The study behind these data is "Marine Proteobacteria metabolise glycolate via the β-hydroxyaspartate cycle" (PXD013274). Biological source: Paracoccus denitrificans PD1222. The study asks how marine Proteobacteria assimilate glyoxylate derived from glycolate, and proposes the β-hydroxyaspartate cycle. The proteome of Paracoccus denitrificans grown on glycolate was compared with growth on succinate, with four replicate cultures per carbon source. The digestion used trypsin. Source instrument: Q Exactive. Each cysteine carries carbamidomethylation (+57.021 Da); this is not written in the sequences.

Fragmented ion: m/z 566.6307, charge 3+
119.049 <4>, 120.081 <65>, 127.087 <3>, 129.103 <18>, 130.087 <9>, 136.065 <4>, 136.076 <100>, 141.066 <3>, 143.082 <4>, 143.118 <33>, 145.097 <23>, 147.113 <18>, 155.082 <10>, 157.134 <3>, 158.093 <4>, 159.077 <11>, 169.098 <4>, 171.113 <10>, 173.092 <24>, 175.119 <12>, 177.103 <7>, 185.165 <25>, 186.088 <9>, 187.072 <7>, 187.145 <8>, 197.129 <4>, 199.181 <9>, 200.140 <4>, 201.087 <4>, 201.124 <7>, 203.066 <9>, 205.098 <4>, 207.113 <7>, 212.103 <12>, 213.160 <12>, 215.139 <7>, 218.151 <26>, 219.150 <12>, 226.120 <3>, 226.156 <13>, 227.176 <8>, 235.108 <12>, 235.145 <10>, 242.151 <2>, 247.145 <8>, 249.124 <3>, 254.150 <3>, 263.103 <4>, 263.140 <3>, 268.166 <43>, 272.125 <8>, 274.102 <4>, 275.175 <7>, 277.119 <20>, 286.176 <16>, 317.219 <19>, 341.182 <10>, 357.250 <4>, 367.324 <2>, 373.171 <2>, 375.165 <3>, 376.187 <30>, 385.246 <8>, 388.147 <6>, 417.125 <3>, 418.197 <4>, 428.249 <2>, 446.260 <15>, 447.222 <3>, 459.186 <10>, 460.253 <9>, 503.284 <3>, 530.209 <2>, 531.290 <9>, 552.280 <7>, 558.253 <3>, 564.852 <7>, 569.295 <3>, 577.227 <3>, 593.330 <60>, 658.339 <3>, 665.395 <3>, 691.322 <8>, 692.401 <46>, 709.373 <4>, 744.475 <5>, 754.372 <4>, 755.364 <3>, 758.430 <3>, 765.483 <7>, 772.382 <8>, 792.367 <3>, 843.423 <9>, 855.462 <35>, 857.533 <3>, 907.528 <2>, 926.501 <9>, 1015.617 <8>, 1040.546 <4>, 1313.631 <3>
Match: ATLVSDANAYVFEVAK [99%]
Chemical formula: C77H120N18O25 | Calculated mass: 1696.8672 Da | Precursor mass error: +1.8 ppm | Matched intensity: 78% | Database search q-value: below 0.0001 | Protein match: Large ribosomal subunit protein uL23 (rplW, A1B029) | Taxon: Paracoccus denitrificans | Observed mass: 1696.870 Da | Order taken from the database: A1-T2, S5-A7
Fragment ions: 147.113 is y1, 218.151 is y2, 317.219 is y3, 446.260 is y4, 593.330 is y5, 692.401 is y6, 855.462 is y7, 926.501 is y8, 1040.546 is y9, 1313.631 is y12, 173.092 is b2, 286.176 is b3, 385.246 is b4, 658.339 is b7, 772.382 is b8, 843.423 is b9, 129.103 is y1-H2O, 130.087 is y1-NH3, 200.140 is y2-H2O, 201.124 is y2-NH3, 428.249 is y4-H2O, 155.082 is b2-H2O, 268.166 is b3-H2O, 569.295 is b6-H2O, 754.372 is b8-H2O, 755.364 is b8-NH3, 145.097 is a2, 357.250 is a4, 143.118 is internal-VA-CO, 158.093 is internal-AN-CO, 159.077 is internal-DA-CO, 171.113 is internal-VA, 185.165 is internal-LV-CO, 186.088 is internal-AN, 187.072 is internal-DA, 187.145 is internal-TL-CO, 197.129 is internal-TL-H2O, 203.066 is internal-SD, 207.113 is internal-AY-CO, 213.160 is internal-LV, 215.139 is internal-TL, 219.150 is internal-VF-CO, 235.108 is internal-AY, 235.145 is internal-YV-CO, 247.145 is internal-VF, 249.124 is internal-FE-CO, 263.140 is internal-YV, 274.102 is internal-SDA, 277.119 is internal-FE, 373.171 is internal-VSDA, 376.187 is internal-VFE, 388.147 is internal-SDAN, 447.222 is internal-FEVA, 120.081 is imm F, 136.076 is imm Y